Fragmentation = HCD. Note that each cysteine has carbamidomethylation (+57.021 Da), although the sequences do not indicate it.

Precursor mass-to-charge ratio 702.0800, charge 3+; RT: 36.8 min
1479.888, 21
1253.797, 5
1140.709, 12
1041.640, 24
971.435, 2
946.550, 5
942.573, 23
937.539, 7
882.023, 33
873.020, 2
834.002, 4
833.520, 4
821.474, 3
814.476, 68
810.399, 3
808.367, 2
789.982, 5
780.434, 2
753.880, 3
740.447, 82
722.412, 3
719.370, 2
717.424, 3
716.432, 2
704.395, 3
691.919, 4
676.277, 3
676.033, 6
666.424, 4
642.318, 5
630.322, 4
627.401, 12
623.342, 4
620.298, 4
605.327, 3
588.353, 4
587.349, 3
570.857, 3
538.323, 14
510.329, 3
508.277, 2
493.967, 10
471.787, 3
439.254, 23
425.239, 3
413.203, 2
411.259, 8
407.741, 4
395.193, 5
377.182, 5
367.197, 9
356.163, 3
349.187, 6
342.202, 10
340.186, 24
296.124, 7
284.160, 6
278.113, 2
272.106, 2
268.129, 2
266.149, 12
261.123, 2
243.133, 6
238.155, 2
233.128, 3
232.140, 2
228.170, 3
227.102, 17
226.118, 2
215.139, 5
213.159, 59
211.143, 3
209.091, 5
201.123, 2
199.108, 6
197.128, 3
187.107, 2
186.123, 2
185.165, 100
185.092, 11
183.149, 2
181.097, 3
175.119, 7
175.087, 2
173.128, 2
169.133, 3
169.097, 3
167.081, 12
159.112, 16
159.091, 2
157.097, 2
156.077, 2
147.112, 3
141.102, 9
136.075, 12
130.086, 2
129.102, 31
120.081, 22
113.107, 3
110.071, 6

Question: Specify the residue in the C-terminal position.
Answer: R, arginine.

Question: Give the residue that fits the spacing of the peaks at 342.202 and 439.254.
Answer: Gap of 97.052 observed, consistent with residue mass 97.053 for proline (P).

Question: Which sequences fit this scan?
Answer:
- VIEPSVPELVVKPGATVTLR (very likely, 90%)

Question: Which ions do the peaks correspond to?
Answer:
157.097,internal PS-CO
159.112,internal SV-CO
167.081,internal PS-H2O
169.097,internal SV-H2O
169.133,internal VP-CO
173.128,internal TV-CO
175.119,y1
185.092,internal PS
185.165,a2
186.123,y3-H2O++
187.107,internal SV
197.128,internal VP
199.108,internal EP-CO
201.123,internal TV
209.091,internal EP-H2O
213.159,b2
215.139,internal TL
226.118,internal PGA
227.102,internal EP
228.170,internal VK
243.133,internal IE
266.149,internal PSV-H2O
284.160,internal PSV
340.186,internal IEP
342.202,b3
407.741,y8++
411.259,a4
413.203,internal EPSV
439.254,b4
471.787,y9++
508.277,b5-H2O
538.323,internal PELVV
570.857,y11++
588.353,y17+++
623.342,internal PSVPEL
627.401,y12++
691.919,y13++
704.395,b7-H2O
717.424,y7
722.412,b7
740.447,y14++
789.982,y15++
814.476,y8
873.020,y17-H2O++
882.023,y17++
937.539,y18-H2O++
942.573,y9
946.550,y18++
1041.640,y10
1140.709,y11
1253.797,y12
1479.888,y14